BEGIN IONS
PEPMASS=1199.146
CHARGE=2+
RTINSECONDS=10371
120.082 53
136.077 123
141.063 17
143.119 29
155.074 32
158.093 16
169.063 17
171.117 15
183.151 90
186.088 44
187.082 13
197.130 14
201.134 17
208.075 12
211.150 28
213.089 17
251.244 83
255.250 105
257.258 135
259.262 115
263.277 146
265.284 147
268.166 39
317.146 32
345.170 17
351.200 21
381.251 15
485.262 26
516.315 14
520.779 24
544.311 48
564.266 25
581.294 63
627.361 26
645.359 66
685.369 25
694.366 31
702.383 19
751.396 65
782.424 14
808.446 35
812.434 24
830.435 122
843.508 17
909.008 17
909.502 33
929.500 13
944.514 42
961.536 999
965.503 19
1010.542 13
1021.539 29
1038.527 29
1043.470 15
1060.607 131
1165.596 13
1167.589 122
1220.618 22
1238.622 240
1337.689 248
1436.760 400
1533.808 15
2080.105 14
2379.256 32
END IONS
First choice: [TMTpro]-ELGGFTEEAVVPLGLYTGQL
Probability correct: 99%
PTMs: a TMTpro tag on the N-terminus
Calculated monoisotopic mass: 2396.2800 Da
Bonds covered: 11 of 19
Source protein: Translocator protein (Tspo, G3HXT9)
Location: 70-89
Stretches of unproven order: E1-F5, Y16-L20
Labelled peaks: 581.294 y(5), 694.366 y(6), 751.396 y(7), 961.536 y(9), 1060.607 y(10), 808.446 b(5), 909.502 b(6), 1038.527 b(7), 1167.589 b(8), 1238.622 b(9), 1337.689 b(10), 1436.760 b(11), 1533.808 b(12), 564.266 y(5)-NH3, 944.514 y(9)-NH3, 1220.618 b(9)-H2O, 1010.542 a(7), 158.093 internal GQ-CO, 186.088 internal GQ, 197.130 internal VP, 268.166 internal PLG, 381.251 internal PLGL, 544.311 internal PLGLY, 645.359 internal PLGLYT, 120.082 immonium F, 136.077 immonium Y

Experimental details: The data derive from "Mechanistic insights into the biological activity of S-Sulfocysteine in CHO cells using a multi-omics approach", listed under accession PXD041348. The biological material was derived from Cricetulus griseus. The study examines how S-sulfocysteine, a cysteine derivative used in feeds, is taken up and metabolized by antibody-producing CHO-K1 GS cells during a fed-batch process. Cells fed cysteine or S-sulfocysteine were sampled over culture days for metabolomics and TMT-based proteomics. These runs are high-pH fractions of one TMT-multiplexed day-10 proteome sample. The sample: run type: fraction series; strain: CHO-K1 GS; material: cells; extract: tryptic peptides, high pH reversed-phase fraction; fraction: fraction 3. Enzyme: trypsin. The mass spectrometer was timsTOF Pro.